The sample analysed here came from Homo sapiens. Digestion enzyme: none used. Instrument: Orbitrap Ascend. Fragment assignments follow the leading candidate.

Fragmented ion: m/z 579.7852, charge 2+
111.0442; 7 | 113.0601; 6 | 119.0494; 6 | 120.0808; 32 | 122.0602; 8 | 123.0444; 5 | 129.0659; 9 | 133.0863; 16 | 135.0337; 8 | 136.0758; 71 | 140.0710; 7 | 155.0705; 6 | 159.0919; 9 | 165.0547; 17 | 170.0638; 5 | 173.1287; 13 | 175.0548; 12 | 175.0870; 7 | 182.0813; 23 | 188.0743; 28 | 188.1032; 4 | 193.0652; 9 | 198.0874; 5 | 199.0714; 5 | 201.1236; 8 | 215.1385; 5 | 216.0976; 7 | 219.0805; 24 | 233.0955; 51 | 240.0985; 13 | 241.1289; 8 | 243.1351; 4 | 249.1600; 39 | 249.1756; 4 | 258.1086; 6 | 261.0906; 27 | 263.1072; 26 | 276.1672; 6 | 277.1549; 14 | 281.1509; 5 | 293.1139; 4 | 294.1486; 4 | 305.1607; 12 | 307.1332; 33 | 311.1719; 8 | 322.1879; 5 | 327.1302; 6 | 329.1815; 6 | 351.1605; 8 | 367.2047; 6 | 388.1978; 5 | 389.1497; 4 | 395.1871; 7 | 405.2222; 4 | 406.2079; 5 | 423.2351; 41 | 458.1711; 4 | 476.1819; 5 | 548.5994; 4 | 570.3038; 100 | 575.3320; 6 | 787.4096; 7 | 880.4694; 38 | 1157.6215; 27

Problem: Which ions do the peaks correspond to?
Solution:
imm(F) 120.0808
a2 233.0955
b2 261.0906
y2-NH3 305.1607
int. QSL-H2O 311.1719
y2 322.1879
int. QSL 329.1815
b3 389.1497
y3-H2O 405.2222
y3-NH3 406.2079
y3 423.2351
b4-H2O 458.1711
b4 476.1819
y4 570.3038
y7-H2O 880.4694

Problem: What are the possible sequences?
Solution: MEQSLFTRF
Certainty: confident

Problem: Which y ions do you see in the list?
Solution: y2, y3 and y4.

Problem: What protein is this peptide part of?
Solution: RNA helicase aquarius (AQR, O60306), residues 1115 to 1123.

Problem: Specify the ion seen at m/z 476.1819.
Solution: The ion b4 gives the peak at m/z 476.1819; it corresponds to the first 4 residues (MEQS), charge 1+.

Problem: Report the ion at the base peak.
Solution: The ion observed at m/z 570.3038 is y4. It represents the last 4 residues (FTRF), charge 1+.